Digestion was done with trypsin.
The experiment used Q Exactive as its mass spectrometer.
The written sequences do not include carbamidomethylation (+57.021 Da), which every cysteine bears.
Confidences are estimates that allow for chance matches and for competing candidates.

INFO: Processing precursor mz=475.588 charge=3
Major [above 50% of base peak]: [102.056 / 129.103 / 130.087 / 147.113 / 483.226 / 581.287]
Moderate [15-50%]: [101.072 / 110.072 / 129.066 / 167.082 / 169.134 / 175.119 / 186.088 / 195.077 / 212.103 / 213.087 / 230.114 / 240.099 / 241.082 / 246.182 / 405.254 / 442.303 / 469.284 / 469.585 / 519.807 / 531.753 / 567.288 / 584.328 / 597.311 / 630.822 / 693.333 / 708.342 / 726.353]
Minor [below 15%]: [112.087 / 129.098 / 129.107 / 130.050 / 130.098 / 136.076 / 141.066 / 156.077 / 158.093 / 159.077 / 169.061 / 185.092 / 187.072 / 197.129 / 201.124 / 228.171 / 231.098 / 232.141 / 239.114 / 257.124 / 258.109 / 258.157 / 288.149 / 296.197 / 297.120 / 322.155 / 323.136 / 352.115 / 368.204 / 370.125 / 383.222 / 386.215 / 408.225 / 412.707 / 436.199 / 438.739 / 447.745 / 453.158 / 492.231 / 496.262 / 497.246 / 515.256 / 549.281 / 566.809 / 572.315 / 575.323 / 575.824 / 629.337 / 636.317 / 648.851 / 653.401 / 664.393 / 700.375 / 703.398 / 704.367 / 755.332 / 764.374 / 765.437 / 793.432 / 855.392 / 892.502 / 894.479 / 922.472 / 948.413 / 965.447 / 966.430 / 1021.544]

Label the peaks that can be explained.
y1 147.113
y1-H2O 129.103
b8-H2O 2+ 483.226
y1-NH3 130.087
b10-H2O 2+ 581.287
imm(E) 102.056
y2 246.182
b2-NH3 241.082
int. ET-H2O 213.087
y9 2+ 519.807
y10 2+ 584.328
int. PN 212.103
precursor-H2O 3+ 469.585
b9-H2O 2+ 531.753
a1 101.072
int. PV-CO 169.134
a2 230.114
y8 2+ 469.284
y7 2+ 405.254
y4 442.303
b2-H2O 240.099
b11-H2O 2+ 630.822
y6 653.401
b8-NH3 966.430
int. PV 197.129
y11 2+ 648.851
y10-H2O 2+ 13C 575.824
y2-H2O 228.171
y10-H2O 2+ 575.323
int. RPN 368.204
int. TQR 386.215
int. QRPN 496.262
imm(R-NH3) 112.087
int. PNPV 408.225
b3-NH3 370.125
int. ET 231.098
int. PVV 296.197
b2 258.109
int. ETQR 515.256
b8-H2O 965.447
b6-NH3 755.332
b8 2+ 492.231

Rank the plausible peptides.
QEETQRPNPVVK
Est. probability: 0.99

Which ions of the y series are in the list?
y1, y2, y4, y6, y7, y8, y9, y10 and y11.